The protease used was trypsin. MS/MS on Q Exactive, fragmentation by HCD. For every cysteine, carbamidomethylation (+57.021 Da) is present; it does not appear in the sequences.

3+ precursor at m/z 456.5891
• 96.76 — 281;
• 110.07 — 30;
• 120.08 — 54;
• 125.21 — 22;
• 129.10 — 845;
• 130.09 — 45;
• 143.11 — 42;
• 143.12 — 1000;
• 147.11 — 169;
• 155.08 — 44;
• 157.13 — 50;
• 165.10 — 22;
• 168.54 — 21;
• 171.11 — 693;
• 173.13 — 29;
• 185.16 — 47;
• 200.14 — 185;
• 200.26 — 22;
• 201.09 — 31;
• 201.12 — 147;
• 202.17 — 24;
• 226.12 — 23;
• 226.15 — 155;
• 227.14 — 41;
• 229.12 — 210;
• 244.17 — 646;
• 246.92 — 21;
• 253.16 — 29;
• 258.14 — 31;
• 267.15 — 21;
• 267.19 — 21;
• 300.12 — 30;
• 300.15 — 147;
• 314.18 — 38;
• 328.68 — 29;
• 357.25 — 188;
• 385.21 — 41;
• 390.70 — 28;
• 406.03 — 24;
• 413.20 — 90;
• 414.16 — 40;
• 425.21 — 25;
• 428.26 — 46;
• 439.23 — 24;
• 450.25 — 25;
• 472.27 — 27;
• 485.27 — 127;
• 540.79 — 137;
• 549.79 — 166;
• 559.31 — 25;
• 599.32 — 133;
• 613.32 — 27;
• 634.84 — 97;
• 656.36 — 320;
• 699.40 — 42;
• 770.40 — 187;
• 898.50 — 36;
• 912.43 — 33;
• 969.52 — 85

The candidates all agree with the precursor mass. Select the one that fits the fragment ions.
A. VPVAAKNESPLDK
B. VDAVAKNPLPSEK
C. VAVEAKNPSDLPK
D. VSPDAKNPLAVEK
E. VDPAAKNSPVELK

C; VAVEAKNPSDLPK.

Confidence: 0.99
Peak annotations: 129.10 -> y1-H2O; 130.09 -> y1-NH3; 143.12 -> a2; 147.11 -> y1; 171.11 -> b2; 200.14 -> AK internal; 201.09 -> EA internal; 201.12 -> VE-CO internal; 226.15 -> y2-H2O; 227.14 -> y2-NH3; 229.12 -> VE internal; 244.17 -> y2; 300.15 -> AVE internal; 314.18 -> AKN internal; 328.68 -> y6(2+); 357.25 -> y3; 413.20 -> PSDL internal; 414.16 -> NPSD internal; 485.27 -> y9(2+); 540.79 -> y10-H2O(2+); 549.79 -> y10(2+); 559.31 -> y5; 599.32 -> y11(2+); 634.84 -> y12(2+); 656.36 -> y6; 770.40 -> y7; 898.50 -> y8